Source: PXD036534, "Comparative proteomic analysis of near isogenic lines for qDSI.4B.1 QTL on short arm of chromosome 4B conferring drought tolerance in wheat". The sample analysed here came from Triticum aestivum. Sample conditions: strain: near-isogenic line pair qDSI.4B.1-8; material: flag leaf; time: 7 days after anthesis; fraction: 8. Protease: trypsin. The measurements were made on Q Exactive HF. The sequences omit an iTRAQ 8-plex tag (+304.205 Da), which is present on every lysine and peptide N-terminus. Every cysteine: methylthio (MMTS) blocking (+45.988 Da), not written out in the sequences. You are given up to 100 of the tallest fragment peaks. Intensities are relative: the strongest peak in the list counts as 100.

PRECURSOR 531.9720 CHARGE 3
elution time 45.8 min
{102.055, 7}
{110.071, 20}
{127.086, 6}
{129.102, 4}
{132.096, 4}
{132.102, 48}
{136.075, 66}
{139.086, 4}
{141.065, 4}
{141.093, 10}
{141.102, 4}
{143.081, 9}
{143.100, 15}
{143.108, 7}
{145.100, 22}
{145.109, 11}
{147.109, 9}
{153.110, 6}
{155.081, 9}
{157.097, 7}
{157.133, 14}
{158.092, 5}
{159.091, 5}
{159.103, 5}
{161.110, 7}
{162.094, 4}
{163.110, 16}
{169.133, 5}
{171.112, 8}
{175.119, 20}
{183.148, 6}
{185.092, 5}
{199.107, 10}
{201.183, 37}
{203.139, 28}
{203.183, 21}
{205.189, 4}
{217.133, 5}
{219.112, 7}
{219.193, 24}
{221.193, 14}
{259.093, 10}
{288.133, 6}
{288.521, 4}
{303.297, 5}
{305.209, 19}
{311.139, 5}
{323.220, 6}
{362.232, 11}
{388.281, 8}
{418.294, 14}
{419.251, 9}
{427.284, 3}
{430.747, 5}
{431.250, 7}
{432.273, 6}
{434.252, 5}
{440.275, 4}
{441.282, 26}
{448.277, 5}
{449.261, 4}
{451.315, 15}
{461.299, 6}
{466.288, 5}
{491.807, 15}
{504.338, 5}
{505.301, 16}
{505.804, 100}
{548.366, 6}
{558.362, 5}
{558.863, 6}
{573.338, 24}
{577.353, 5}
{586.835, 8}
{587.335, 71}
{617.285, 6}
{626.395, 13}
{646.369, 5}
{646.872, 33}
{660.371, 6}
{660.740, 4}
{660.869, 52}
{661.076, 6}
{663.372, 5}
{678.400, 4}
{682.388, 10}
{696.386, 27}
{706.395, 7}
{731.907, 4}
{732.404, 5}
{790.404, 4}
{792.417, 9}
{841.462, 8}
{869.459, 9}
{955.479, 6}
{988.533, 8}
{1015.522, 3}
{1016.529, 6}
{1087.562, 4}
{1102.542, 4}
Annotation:
132.102	y1+ +I
203.139	y2+ +A
362.232	b1+ +G
449.261	b2+ +S
441.282	b3++ +K
505.804	b4++ +E
587.335	b5++ +Y
660.869	b6++ +F
696.386	b7++ +A
731.907	b8++ +A
431.250	b2-H2O+
432.273	b3-H2O++
102.055	imm(E)
136.075	imm(Y)
305.209	tag ion
732.404	b8++ isotope
Call: GSKEYFAAI
Confidence: 99%
Monoisotopic mass: 1592.9024 Da; Precursor mass error: -5.1 ppm; Bonds covered: 8 of 8; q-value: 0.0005; Observed mass: 1592.894 Da